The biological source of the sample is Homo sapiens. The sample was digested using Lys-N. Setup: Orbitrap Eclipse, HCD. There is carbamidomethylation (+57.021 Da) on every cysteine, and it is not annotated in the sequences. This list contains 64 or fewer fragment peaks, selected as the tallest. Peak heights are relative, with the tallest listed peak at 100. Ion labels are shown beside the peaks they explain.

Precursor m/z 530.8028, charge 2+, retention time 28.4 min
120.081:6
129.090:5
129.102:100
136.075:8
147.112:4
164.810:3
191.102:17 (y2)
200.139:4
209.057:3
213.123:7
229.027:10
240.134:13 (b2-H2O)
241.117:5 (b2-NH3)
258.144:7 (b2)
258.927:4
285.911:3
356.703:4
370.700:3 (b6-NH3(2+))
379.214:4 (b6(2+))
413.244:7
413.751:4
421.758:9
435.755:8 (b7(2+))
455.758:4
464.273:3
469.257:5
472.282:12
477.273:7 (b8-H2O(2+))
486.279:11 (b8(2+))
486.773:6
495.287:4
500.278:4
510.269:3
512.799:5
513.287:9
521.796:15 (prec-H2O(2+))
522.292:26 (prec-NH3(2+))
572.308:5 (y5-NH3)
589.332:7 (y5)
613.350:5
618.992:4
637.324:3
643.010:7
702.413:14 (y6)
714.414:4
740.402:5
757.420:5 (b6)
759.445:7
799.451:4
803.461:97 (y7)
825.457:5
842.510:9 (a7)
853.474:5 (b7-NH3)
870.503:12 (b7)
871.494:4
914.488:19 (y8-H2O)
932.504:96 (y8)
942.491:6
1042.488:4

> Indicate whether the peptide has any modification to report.
No.

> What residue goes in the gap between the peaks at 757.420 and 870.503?
Subtraction gives 113.083, which matches the residue mass of leucine or isoleucine (L/I) (113.084).

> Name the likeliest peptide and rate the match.
KETIRELTA - firm

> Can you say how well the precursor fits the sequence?
The computed m/z is 530.8035; the error is therefore -1.3 ppm.

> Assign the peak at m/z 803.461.
The ion at m/z 803.461 is y7, corresponding to the last 7 residues (TIRELTA), charge 1+.